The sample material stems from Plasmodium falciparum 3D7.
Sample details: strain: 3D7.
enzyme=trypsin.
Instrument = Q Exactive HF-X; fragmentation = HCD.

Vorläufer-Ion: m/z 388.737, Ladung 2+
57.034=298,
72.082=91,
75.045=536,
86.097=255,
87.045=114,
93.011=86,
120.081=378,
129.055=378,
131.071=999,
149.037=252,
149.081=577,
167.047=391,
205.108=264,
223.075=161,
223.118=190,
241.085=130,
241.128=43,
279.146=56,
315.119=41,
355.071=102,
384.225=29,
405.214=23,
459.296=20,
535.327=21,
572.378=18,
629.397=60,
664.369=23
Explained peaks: 459.296 = y4; 572.378 = y5; 629.397 = y6; 72.082 = immonium V; 86.097 = immonium L/I; 120.081 = immonium F
Possible peptides: {"FGLNVVK": 0.90}
Elemental formula: C37H61N9O9 | Theoretical neutral mass: 775.4592 Da | Explained intensity: 15% | Bonds covered: 3 of 6 | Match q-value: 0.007 | Protein match: SAP domain-containing protein, putative (PF3D7_0912500, C0H535) | Organism: Plasmodium falciparum | Measured neutral mass: 775.459 Da | Order not fixed by the main ion series: N4-K7